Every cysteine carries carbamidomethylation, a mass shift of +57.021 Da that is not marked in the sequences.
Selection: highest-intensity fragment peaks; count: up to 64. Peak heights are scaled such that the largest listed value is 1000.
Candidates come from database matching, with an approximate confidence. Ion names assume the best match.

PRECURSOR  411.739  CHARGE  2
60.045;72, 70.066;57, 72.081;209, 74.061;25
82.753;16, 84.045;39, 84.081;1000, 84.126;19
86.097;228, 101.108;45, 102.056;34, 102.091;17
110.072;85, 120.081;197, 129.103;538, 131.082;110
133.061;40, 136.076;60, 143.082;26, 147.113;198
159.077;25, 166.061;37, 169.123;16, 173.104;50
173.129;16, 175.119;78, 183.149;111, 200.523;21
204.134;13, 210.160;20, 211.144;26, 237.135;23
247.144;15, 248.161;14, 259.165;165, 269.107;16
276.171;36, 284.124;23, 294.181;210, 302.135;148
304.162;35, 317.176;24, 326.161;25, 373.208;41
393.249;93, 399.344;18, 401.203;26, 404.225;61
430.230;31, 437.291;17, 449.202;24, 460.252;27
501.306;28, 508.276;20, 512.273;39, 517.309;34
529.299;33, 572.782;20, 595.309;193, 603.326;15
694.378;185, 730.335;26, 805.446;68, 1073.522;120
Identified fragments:
* 147.11 = y1 +K
* 294.18 = y2 +F
* 393.25 = y3 +V
* 508.28 = y4 +D
* 595.31 = y5 +S
* 694.38 = y6 +V
* 430.23 = b4
* 529.30 = b5 +V
* 129.10 = y1-18
* 276.17 = y2-18
* 210.16 = b2-18
* 211.14 = b2-17
* 512.27 = b5-17
* 101.11 = a1
* 501.31 = a5
* 284.12 = internal VSD-18
* 302.14 = internal VSD
* 401.20 = internal VSDV
* 449.20 = internal SDVF
* 60.05 = imm S
* 72.08 = imm V
* 84.08 = imm K-17
* 120.08 = imm F
Proposed peptide: KVSDVFK
Confidence: almost certain, 99%
PTMs: none | Calculated monoisotopic mass: 821.4647 Da | Matched intensity: 64% | Bonds covered: 6 of 6

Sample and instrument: The sample: organism: Treponema phagedenis; material: cell pellet. The proteins underwent trypsin digestion. Note that the instrument was Q Exactive.